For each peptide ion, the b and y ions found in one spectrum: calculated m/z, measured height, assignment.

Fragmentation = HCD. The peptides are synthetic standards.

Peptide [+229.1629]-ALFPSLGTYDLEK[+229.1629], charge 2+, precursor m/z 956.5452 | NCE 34
301.207|60 "b1"
376.276|38 "y1"
414.291|100 "b2"
505.318|13 "y2"
561.360|95 "b3"
618.402|36 "y3"
658.413|2 "b4"
676.369|4 "y10²⁺"
733.429|8 "y4"
745.445|7 "b5"
749.903|2 "y11²⁺"
858.529|6 "b6"
896.493|6 "y5"
915.550|2 "b7"
997.540|3 "y6"
1016.598|2 "b8"
1054.562|12 "y7"
1167.646|3 "y8"
1179.661|1 "b9"
1254.678|4 "y9"
1294.688|6 "b10"
1351.731|26 "y10"
1498.799|4 "y11"
1536.815|1 "b12"
1611.883|1 "y12"

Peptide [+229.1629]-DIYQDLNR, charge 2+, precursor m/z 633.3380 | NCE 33
175.119|45 "y1"
289.162|3 "y2"
345.197|32 "b1"
402.246|100 "y3"
458.281|21 "b2"
517.273|4 "y4"
621.345|19 "b3"
645.331|5 "y5"
749.403|11 "b4"
808.395|14 "y6"
864.430|92 "b5"
921.479|21 "y7"
977.514|11 "b6"
1091.557|10 "b7"

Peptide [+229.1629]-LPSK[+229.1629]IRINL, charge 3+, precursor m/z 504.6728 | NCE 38
132.102|4 "y1"
246.145|6 "y2"
343.254|54 "b1"
440.307|1 "b2"
442.802|74 "b4²⁺"
499.344|33 "b5²⁺"
515.330|3 "y4"
536.856|3 "y7²⁺"
585.382|100 "y8²⁺"
628.414|3 "y5"
633.937|1 "b7²⁺"
1169.757|4 "y8"

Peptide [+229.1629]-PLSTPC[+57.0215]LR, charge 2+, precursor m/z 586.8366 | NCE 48
175.119|100 "y1"
288.203|15 "y2"
327.223|2 "b1"
440.307|31 "b2"
448.234|3 "y3"
527.339|46 "b3"
545.286|26 "y4"
628.387|31 "b4"
646.334|2 "y5"
733.366|9 "y6"
846.450|3 "y7"
885.470|2 "b6"

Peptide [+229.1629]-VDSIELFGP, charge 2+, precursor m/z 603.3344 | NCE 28
116.071|63 "y1"
173.092|100 "y2"
320.160|15 "y3"
329.239|1 "b1"
444.266|10 "b2"
531.298|4 "b3"
644.382|15 "b4"
773.424|67 "b5"
886.508|82 "b6"
1033.577|47 "b7"
1090.598|25 "b8"

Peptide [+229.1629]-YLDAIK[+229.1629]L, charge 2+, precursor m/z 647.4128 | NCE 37
393.234|58 "b1"
489.360|44 "y2"
506.318|23 "b2"
581.865|36 "b6²⁺"
602.444|20 "y3"
621.345|100 "b3"
673.481|68 "y4"
692.382|41 "b4"
788.508|27 "y5"
805.466|32 "b5"
901.592|26 "y6"

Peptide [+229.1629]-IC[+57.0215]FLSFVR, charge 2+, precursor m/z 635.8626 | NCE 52
175.119|100 "y1"
274.187|11 "y2"
343.254|60 "b1"
421.256|6 "y3"
503.285|97 "b2"
508.288|7 "y4"
621.372|4 "y5"
650.353|44 "b3"
763.437|13 "b4"
768.440|2 "y6"
850.469|5 "b5"
928.471|3 "y7"

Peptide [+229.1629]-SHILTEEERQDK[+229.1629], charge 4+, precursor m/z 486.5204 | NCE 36
227.634|13 "b2²⁺"
284.176|8 "b3²⁺"
317.202|12 "b1"
340.718|2 "b4²⁺"
376.276|15 "y1"
388.235|7 "y4²⁺"
452.756|15 "y5²⁺"
454.261|100 "b2"
491.303|5 "y2"
517.277|11 "y6²⁺"
567.345|17 "b3"
581.799|18 "y7²⁺"
619.361|7 "y3"
632.323|77 "y8²⁺"
688.865|55 "y9²⁺"
745.407|4 "y10²⁺"

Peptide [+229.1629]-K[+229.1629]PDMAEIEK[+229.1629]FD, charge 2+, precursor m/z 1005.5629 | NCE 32
565.818|2 "b6²⁺"
587.428|100 "b1"
638.371|21 "y3"
686.881|2 "b8²⁺"
767.414|11 "y4"
799.508|39 "b3"
865.510|24 "b9²⁺"
880.498|11 "y5"
930.548|5 "b4"
939.044|16 "b10²⁺"
1001.585|4 "b5"
1009.540|4 "y6"
1080.578|5 "y7"
1130.628|11 "b6"
1211.618|17 "y8"
1243.712|4 "b7"
1326.645|2 "y9"
1372.755|6 "b8"
1423.698|33 "y10"

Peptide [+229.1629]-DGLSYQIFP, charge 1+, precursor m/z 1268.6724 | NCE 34
116.071|1 "y1"
263.139|1 "y2"
345.197|27 "b1"
402.219|9 "b2"
515.303|20 "b3"
602.335|29 "b4"
765.398|29 "b5"
893.457|100 "b6"
1006.541|40 "b7"
1153.609|18 "b8"

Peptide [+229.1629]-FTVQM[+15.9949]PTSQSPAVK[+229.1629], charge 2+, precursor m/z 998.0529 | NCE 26
376.276|100 "y1"
377.239|24 "b1"
475.344|25 "y2"
478.286|26 "b2"
546.381|2 "y3"
572.332|4 "y9²⁺"
577.355|45 "b3"
643.434|62 "y4"
645.850|4 "y10²⁺"
705.413|58 "b4"
709.879|2 "y11²⁺"
730.466|34 "y5"
809.937|3 "y13²⁺"
852.449|58 "b5"
858.525|12 "y6"
945.557|16 "y7"
949.501|2 "b6"
1046.604|4 "y8"
1050.549|7 "b7"
1137.581|6 "b8"
1143.657|84 "y9"
1265.640|11 "b9"
1290.693|16 "y10"
1352.672|17 "b10"
1418.751|14 "y11"
1517.819|3 "y12"
1618.867|6 "y13"
1619.830|16 "b13"

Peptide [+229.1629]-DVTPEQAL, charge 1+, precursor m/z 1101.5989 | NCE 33
132.102|1 "y1"
203.139|1 "y2"
331.198|3 "y3"
345.197|37 "b1"
444.266|46 "b2"
545.313|100 "b3"
557.293|15 "y5"
642.366|1 "b4"
658.341|4 "y6"
771.409|23 "b5"
899.467|26 "b6"
970.504|15 "b7"

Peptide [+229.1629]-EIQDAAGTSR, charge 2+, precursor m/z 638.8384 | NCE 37
175.119|47 "y1"
262.151|5 "y2"
359.213|55 "b1"
403.194|11 "y8²⁺"
420.220|3 "y4"
472.297|21 "b2"
491.257|7 "y5"
562.294|100 "y6"
600.355|17 "b3"
677.321|12 "y7"
715.382|88 "b4"
786.419|28 "b5"
805.380|20 "y8"
857.457|24 "b6"
914.478|22 "b7"
918.464|36 "y9"
1015.526|11 "b8"